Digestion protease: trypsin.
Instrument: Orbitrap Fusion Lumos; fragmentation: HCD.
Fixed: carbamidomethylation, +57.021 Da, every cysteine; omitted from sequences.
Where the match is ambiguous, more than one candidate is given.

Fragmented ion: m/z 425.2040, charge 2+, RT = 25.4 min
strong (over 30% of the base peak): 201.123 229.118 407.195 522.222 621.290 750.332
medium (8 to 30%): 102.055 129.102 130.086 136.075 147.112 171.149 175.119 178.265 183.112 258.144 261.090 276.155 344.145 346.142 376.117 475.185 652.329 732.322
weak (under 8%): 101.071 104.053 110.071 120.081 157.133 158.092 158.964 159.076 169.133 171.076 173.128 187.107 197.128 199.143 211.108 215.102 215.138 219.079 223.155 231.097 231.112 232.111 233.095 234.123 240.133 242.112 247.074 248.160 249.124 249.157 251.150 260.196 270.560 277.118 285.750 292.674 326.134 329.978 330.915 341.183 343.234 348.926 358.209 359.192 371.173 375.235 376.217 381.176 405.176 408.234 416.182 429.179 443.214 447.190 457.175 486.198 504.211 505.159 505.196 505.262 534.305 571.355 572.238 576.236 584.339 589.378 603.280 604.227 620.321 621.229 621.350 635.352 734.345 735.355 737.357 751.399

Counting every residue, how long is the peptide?
7 residues long.

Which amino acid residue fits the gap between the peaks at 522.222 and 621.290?
Difference 99.068, in line with valine (V) (residue mass 99.068).

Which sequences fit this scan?
VEVDMEK
Probability correct: 0.99

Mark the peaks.
102.055 [imm. E]; 104.053 [imm. M]; 129.102 [y1-H2O+]; 130.086 [y1-NH3+]; 147.112 [y1+]; 187.107 [internal VD-CO]; 201.123 [a2+]; 211.108 [b2-H2O+]; 215.102 [internal VD]; 219.079 [internal DM-CO]; 229.118 [b2+]; 233.095 [internal ME-CO]; 247.074 [internal DM]; 258.144 [y2-H2O+]; 261.090 [internal ME]; 276.155 [y2+]; 326.134 [internal EVD-H2O]; 344.145 [internal EVD]; 346.142 [internal VDM]; 376.117 [internal DME]; 407.195 [y3+]; 443.214 [b4+]; 475.185 [internal EVDM]; 504.211 [y4-H2O+]; 505.196 [y4-NH3+]; 522.222 [y4+]; 603.280 [y5-H2O+]; 621.290 [y5+]; 732.322 [y6-H2O+]; 750.332 [y6+]
Looks chimeric with: VVFEQTK/2 at m/z 425.74, with 199.143 [b2+]; 248.160 [y2+]; 376.217 [y3+]; 505.262 [y4+]; 652.329 [y5+]; 751.399 [y6+]